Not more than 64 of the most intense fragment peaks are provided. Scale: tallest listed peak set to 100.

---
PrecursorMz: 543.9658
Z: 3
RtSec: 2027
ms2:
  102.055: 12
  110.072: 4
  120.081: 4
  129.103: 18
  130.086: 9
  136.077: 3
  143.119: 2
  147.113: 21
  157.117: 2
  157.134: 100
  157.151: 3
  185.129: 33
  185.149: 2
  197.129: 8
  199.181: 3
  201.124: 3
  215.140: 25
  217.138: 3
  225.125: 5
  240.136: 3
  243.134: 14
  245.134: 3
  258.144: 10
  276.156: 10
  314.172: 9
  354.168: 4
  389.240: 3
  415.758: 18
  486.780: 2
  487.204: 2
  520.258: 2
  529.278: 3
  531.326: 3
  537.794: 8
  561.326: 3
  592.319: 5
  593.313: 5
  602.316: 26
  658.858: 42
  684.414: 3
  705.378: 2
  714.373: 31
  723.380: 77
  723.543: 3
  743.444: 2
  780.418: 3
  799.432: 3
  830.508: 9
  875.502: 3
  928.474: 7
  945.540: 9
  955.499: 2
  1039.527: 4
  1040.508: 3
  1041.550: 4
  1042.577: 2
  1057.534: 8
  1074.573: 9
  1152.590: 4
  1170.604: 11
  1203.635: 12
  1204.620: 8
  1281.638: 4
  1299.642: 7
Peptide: AIELEEDLRTALEK (firm)
Modifications: none | Formula: C70H120N18O26 | Matched intensity: 81% | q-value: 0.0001 | From protein: tRNA pseudouridine synthase Pus10 (pus10, Q6M124) | Position in protein: 42-55 | Observed mass: 1628.876 Da
Fragment ions: 157.134 a2, 723.380 y12++, 658.858 y11++, 185.129 b2, 714.373 y12-H2O++, 602.316 y10++, 215.140 int. IE-CO, 147.113 y1, 129.103 y1-H2O, 415.758 y7++, 243.134 int. IE, 102.055 Imm-E, 1203.635 y10, 1170.604 b10, 276.156 y2, 258.144 y2-H2O, 130.086 y1-NH3, 830.508 y7, 1074.573 y9, 314.172 b3, 945.540 y8, 537.794 y9++, 593.313 y10-H2O++, 225.125 int. IE-H2O, 1152.590 b10-H2O, 389.240 y3, 561.326 y5, 529.278 y9-NH3++, 487.204 int. LEED

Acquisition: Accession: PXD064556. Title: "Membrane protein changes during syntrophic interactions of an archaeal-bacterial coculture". The study covers Nitratidesulfovibrio vulgaris str. Hildenborough and Methanococcus maripaludis S2. Sample conditions: treatment: monoculture; material: whole cells; medium: CCMA medium, anaerobic, 37 °C; time: stationary phase. Proteins were proteolysed with trypsin. Data were collected with HCD fragmentation on Orbitrap Exploris 480.